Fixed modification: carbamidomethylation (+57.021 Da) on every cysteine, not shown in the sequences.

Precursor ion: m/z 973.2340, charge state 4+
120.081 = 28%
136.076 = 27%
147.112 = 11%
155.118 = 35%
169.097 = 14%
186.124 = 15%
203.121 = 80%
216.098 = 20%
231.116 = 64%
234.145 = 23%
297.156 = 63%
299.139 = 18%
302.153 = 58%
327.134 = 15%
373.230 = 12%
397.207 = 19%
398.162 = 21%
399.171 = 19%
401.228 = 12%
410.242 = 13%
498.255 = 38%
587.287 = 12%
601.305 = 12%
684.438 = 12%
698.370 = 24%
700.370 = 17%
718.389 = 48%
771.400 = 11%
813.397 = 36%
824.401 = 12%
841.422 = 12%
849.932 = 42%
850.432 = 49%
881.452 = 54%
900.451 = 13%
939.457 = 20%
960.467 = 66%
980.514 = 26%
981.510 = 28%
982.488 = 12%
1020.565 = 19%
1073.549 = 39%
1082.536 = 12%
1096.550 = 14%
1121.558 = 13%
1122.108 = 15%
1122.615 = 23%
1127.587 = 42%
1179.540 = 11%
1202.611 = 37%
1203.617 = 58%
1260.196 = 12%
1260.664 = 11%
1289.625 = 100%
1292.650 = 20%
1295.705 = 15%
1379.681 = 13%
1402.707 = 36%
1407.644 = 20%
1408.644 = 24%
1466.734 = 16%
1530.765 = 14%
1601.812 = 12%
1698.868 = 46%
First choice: VMAVDALASSHPLSSPANEVNTPAQISELFDSITYSK (confidence 99%)
Monoisotopic mass: 3888.9091 Da; Mass error: -0.6 ppm; Matched intensity: 61%; Bonds covered: 24 of 36; Organism: Rattus norvegicus; Measured neutral mass: 3888.907 Da; Residues the ladder does not order: V1-M2, V4-A6, P12-S14, P16-E19, V20-N21, S27-E28, S32-I33
Assignments: 120.08 = imm(F) | 136.08 = imm(Y) | 147.11 = y1 | 169.10 = internal PA | 203.12 = a2 | 216.10 = internal NT | 231.12 = b2 | 234.15 = y2 | 297.16 = internal PAQ | 302.15 = b3 | 397.21 = y3 | 410.24 = internal PAQI | 498.26 = y4 | 587.29 = b6 | 698.37 = y6 | 700.37 = b7 | 771.40 = b8 | 813.40 = y7 | 841.42 = y15-NH3++ | 849.93 = y15++ | 850.43 = y15++ 13C | 900.45 = y16++ | 939.46 = b19++ | 960.47 = y8 | 982.49 = y27+++ | 1073.55 = y9 | 1082.54 = b11 | 1289.63 = y11 | 1379.68 = b14 | 1402.71 = y12 | 1466.73 = b15 | 1530.77 = y13 | 1601.81 = y14 | 1698.87 = y15

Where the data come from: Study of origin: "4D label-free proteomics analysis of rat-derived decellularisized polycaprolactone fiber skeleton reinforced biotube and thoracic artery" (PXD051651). Taxonomy: Rattus norvegicus. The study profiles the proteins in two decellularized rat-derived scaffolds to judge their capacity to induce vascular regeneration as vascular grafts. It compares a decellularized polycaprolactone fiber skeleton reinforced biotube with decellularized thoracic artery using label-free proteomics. Experimental condition: material: decellularized polycaprolactone fiber reinforced biotube. Digestion protease: trypsin. Acquisition: HCD on Orbitrap Fusion.